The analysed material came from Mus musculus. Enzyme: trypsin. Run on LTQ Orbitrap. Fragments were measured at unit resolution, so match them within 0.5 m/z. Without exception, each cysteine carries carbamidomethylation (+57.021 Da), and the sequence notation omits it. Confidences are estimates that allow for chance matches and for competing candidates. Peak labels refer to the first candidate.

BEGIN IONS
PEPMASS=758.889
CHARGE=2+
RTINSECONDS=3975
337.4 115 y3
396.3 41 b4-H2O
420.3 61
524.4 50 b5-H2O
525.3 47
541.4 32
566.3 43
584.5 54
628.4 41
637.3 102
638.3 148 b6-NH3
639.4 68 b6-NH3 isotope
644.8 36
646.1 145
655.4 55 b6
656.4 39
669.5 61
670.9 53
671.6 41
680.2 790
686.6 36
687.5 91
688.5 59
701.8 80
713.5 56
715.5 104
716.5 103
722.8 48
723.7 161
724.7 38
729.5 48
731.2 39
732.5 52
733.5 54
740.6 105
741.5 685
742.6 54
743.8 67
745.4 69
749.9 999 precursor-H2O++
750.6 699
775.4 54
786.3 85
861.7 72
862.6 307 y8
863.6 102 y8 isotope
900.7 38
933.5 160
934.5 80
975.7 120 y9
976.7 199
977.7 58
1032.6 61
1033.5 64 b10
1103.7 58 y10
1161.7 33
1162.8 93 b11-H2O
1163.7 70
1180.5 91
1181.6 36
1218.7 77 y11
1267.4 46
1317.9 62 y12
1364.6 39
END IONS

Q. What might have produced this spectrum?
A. QAVDQISSGFFSPK(+6.02)
Certainty: 0.99
Other candidates: nothing close

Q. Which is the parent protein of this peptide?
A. Glycogen phosphorylase, brain form (Pygb, Q8CI94), residues 741 to 754.

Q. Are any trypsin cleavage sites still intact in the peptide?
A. No missed cleavages.

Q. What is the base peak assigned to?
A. The ion observed at m/z 749.9 is precursor-H2O++. It represents the whole peptide after loss of water.